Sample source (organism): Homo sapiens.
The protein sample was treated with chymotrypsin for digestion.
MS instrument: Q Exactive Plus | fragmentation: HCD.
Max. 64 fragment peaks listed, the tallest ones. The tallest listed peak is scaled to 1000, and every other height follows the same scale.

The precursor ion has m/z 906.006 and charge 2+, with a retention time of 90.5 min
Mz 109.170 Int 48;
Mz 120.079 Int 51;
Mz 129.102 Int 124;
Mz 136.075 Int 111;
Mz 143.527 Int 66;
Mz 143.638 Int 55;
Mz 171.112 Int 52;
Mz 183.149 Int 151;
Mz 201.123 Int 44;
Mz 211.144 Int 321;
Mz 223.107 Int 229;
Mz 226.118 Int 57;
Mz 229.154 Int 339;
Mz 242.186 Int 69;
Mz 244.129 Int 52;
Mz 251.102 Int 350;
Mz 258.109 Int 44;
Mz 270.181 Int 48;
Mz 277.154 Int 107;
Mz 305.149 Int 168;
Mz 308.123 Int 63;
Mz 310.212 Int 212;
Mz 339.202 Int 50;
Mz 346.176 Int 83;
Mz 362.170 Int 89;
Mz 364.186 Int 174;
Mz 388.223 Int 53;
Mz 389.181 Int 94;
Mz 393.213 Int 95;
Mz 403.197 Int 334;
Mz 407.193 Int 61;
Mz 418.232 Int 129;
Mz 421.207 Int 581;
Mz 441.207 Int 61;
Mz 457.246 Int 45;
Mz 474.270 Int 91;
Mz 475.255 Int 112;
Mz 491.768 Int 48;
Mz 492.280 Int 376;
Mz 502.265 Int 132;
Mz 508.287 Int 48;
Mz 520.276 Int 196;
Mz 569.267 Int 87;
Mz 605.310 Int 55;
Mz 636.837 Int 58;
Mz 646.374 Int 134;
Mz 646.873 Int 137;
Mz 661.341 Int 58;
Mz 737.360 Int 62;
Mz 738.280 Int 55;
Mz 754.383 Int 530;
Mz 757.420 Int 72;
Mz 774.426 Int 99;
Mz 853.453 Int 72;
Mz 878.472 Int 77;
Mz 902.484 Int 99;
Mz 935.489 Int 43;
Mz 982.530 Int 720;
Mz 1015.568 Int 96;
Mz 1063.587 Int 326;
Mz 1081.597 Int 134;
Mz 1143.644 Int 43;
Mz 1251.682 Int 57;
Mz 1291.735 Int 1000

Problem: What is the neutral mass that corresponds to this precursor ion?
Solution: Computed: 1809.997 Da. Method: (m/z − 1.00728) × 2.

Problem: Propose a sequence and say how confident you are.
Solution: SYLGVPIVPQSQQGKPL - 0.99

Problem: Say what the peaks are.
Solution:
mz,ion
136.075,Imm-Y
171.112,internal LG
211.144,y2-H2O
223.107,a2
226.118,internal PQ
229.154,y2
251.102,b2
270.181,internal LGV
277.154,internal YL
310.212,internal VPI
346.176,b3-H2O
364.186,b3
393.213,a4
403.197,b4-H2O
421.207,b4
441.207,internal PQSQ
491.768,y9++
492.280,a5
502.265,b5-H2O
520.276,b5
569.267,internal PQSQQ
646.374,y12++
646.873,y12++ 13C
757.420,y7
982.530,y9
1063.587,y10-H2O
1081.597,y10
1251.682,b12-H2O
1291.735,y12

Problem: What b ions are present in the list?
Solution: b2, b3, b4 and b5.

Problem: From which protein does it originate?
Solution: Syntaxin-binding protein 3 (STXBP3, O00186), residues 443 to 459.

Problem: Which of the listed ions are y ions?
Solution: y2, y7, y9, y10 and y12.

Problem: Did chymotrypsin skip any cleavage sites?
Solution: 2 altogether: after Y2 and L3.